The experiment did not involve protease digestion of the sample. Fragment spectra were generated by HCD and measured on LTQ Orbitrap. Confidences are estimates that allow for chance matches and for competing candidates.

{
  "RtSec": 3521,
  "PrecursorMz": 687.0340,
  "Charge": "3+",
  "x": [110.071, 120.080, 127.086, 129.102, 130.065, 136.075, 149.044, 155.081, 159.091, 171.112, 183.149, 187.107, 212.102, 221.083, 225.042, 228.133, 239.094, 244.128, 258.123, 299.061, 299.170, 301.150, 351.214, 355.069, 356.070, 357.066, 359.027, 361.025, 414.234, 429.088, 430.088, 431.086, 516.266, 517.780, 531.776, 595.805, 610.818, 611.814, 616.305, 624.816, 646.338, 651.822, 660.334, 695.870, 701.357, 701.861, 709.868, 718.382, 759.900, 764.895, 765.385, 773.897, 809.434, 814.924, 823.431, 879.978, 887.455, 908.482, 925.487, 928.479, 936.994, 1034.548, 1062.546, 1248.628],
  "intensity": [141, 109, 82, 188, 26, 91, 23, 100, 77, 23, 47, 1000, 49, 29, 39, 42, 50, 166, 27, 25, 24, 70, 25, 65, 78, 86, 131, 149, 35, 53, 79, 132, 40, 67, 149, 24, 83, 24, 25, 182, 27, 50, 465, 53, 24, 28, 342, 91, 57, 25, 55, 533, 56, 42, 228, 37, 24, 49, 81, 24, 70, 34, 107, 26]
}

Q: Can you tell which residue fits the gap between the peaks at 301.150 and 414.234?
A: The residue mass of leucine or isoleucine (L/I) is 113.084, which matches the gap of 113.084.

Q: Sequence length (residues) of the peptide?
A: Number of residues: 19.

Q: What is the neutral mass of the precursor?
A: Applying (m/z − 1.00728) × 3 yields 2058.080 Da.

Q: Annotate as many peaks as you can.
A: y2 +PA = 187.11; y3 +G = 244.13; y4 +G = 301.15; y5 +L = 414.23; b3 +PPR = 351.21; b8 = 925.49; b9 +H = 1062.55; b9++ = 531.78; b10 +W = 1248.63; b10++ = 624.82; b11++ +A = 660.33; b12++ +V = 709.87; b13++ +Q = 773.90; b14++ +V = 823.43; b15++ +L = 879.98; b16++ +G = 908.48; b17++ +G = 936.99; b10-NH3++ = 616.31; b11-NH3++ = 651.82; b12-NH3++ = 701.36; b13-H2O++ = 764.90; b13-NH3++ = 765.39; b14-NH3++ = 814.92; b17-NH3++ = 928.48; a9 = 1034.55; internal-GP-CO = 127.09; internal-GP = 155.08; internal-AV = 171.11; internal-GGP = 212.10; internal-VQ = 228.13; internal-WA = 258.12; internal-AVQ = 299.17; immonium H = 110.07; immonium Y = 136.08; immonium W = 159.09; b12-NH3++ M+1 = 701.86

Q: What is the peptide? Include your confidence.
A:
1) PPRPVYTNHWAVQVLGGPA: 98%